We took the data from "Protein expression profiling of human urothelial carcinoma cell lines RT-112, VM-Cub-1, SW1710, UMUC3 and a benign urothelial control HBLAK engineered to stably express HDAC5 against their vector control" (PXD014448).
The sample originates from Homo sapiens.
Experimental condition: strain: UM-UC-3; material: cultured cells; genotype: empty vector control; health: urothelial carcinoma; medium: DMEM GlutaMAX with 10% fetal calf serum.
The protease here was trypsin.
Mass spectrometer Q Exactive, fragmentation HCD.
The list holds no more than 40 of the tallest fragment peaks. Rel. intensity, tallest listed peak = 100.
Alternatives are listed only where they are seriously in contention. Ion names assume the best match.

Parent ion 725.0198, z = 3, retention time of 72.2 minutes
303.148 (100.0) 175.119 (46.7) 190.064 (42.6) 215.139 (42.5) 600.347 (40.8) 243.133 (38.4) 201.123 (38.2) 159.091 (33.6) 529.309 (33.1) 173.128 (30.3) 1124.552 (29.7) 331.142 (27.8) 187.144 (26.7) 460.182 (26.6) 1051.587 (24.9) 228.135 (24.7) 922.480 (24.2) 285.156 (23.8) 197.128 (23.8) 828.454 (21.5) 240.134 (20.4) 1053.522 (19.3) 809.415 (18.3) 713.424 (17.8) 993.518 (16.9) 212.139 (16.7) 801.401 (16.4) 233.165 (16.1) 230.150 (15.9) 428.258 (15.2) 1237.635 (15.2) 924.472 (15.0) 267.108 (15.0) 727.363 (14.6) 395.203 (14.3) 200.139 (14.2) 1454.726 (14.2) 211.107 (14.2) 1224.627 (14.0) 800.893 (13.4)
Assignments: {"a2+": 303.15, "a1+": 190.06, "y9+": 1124.55, "b2+": 331.14, "b3+": 460.18, "y8+": 1053.52, "y13++ isotope": 801.40, "y10+": 1237.64, "y7+": 924.47, "y12++": 727.36, "y13++": 800.89}
Rank 1: [Carbamidomethyl]-C[Carbamidomethyl]LELFSELAEDKENYKK, 0.65